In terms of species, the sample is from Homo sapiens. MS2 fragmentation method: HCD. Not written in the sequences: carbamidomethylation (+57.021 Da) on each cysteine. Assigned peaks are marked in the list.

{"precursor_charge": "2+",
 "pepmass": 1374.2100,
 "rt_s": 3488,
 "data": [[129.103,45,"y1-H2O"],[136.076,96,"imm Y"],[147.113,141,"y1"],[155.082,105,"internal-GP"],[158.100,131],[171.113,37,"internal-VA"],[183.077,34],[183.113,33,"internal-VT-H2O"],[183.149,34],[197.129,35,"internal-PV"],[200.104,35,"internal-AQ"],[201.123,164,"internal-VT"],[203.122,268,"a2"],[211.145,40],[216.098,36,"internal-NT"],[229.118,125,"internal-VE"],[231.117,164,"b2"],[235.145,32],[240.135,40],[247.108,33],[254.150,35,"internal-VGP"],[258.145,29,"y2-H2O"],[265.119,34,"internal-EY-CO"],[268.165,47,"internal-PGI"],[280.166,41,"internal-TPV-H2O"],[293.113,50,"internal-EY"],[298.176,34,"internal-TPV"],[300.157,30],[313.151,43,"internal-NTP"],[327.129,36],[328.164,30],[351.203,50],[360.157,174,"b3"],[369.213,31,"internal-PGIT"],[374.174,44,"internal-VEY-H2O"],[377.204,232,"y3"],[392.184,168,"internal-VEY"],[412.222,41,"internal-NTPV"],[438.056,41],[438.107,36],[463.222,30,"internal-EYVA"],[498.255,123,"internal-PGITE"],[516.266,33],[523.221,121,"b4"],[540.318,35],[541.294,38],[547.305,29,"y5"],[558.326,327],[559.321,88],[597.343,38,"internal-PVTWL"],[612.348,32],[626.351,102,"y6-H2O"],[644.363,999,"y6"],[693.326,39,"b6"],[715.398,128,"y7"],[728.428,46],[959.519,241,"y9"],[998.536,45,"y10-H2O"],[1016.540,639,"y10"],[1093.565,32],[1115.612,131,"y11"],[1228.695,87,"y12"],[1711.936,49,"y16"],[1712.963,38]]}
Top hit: MVEYVAQNTPVTWLVGPFAPGITEK
Est. probability: 0.99
Modified residues: none
Monoisotopic mass: 2746.4040 Da
Matched intensity: 80%
Bonds covered: 14 of 24
Protein: Perilipin-3 (PLIN3, O60664)
Species: Homo sapiens